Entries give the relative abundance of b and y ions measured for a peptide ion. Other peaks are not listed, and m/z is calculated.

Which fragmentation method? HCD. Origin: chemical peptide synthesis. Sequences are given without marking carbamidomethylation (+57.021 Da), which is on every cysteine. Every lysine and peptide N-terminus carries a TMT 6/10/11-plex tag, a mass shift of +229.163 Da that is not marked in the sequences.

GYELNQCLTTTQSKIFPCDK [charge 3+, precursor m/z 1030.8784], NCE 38
1452.828	5 (y8+)
1358.180	4 (b19++)
1308.646	7 (b9+)
1207.598	8 (b8+)
1200.127	3 (y16++)
1172.125	9 (b16++)
1098.590	12 (b15++)
1094.514	14 (b7+)
1079.076	3 (y14++)
1042.048	21 (b14++)
1008.539	13 (y6+)
999.061	8 (y13++)
942.519	4 (y12++)
934.483	21 (b6+)
895.455	42 (y5+)
891.995	7 (y11++)
841.471	7 (y10++)
806.425	26 (b5+)
790.947	3 (y9++)
748.386	97 (y4+)
726.918	7 (y8++)
692.382	23 (b4+)
683.402	7 (y7++)
651.333	7 (y3+)
579.298	54 (b3+)
491.303	13 (y2+)
450.255	17 (b2+)
448.231	2 (y5++)
376.276	100 (y1+)
374.697	3 (y4++)
287.192	17 (b1+)

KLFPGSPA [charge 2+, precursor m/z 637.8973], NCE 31
1088.687	44 (b6+)
1001.655	14 (b5+)
847.581	65 (b3+)
700.512	19 (b2+)
593.373	3 (b7++)
587.428	18 (b1+)
575.282	6 (y6+)
544.847	100 (b6++)
501.331	28 (b5++)
472.820	4 (b4++)
428.214	25 (y5+)
274.140	8 (y3+)
187.108	72 (y2+)

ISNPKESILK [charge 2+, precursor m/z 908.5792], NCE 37
1473.904	22 (y9+)
1440.883	17 (b9+)
1327.799	13 (b8+)
1272.829	49 (y7+)
1214.714	18 (b7+)
1175.776	13 (y6+)
1127.682	26 (b6+)
998.640	18 (b5+)
818.518	22 (y5+)
737.456	34 (y9++)
720.945	20 (b9++)
689.476	49 (y4+)
664.403	11 (b8++)
636.918	92 (y7++)
607.861	27 (b7++)
602.444	17 (y3+)
564.345	14 (b6++)
544.329	73 (b3+)
489.360	43 (y2+)
430.286	35 (b2+)
376.276	100 (y1+)
343.254	59 (b1+)

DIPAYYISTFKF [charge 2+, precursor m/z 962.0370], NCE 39
1465.793	6 (y10+)
1297.703	1 (y8+)
1152.614	1 (b8+)
1134.640	4 (y7+)
1065.582	3 (b7+)
971.576	5 (y6+)
952.498	7 (b6+)
858.492	12 (y5+)
789.434	10 (b5+)
771.460	6 (y4+)
670.413	7 (y3+)
626.371	11 (b4+)
555.334	5 (b3+)
523.344	11 (y2+)
458.281	29 (b2+)
345.197	100 (b1+)

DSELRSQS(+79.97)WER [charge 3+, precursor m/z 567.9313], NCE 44
674.356	12 (b4+)
561.272	73 (b3+)
523.277	9 (b7++)
490.241	12 (y3+)
459.248	7 (b6++)
432.229	30 (b2+)
415.732	15 (b5++)
345.197	29 (b1+)
304.162	10 (y2+)
175.119	100 (y1+)